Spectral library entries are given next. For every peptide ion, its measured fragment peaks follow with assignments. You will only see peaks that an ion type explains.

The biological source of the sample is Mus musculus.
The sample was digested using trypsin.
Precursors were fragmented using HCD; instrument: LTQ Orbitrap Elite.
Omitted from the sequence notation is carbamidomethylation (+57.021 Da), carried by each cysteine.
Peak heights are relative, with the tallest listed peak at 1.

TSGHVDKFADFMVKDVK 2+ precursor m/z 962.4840
[
129.102;1.00 y1-H2O
147.113;0.30 y1
228.170;0.20 y2-H2O
246.181;0.27 y2
343.200;0.20 y3-H2O
355.173;0.44 a4
361.209;0.36 y3
383.169;0.74 b4
454.243;0.16 a5
482.239;0.63 b5
489.305;0.37 y4
588.364;0.20 y5
597.269;0.32 b6
839.907;0.65 b15²⁺
953.972;0.22 prec-NH3²⁺
1058.488;0.20 b10
1199.619;0.29 y10
1435.688;0.21 b13
1442.708;0.31 y12
]
Match confidence: 99%

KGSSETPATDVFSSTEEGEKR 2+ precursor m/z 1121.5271
[
175.119;0.31 y1
273.157;0.06 b3
303.214;0.26 y2
342.179;0.04 b4-H2O
385.171;0.07 int(PATD)
471.220;0.06 b5-H2O
489.279;0.14 y4
562.283;0.09 a6
572.268;0.23 b6-H2O
573.261;0.06 b6-NH3
590.279;0.43 b6
618.322;0.13 y5
758.364;0.07 b8
826.888;0.08 y15²⁺
848.405;0.11 y7
859.410;0.06 b9
917.427;0.07 y8-H2O
935.435;0.12 y8
974.443;0.22 b10
1022.474;0.27 y9
1057.477;0.13 y20²⁺
1073.517;0.06 b11
1112.521;0.47 prec-H2O²⁺
1169.540;0.30 y10
1220.561;0.08 b12
1268.608;0.37 y11
1307.611;0.04 b13
1383.636;0.19 y12
1484.679;0.14 y13
1555.707;0.09 y14
1635.740;0.06 y15-NH3
1652.769;1.00 y15
1753.795;0.16 b17
1882.889;0.05 y17
1939.825;0.04 b19
]
Match confidence: 99%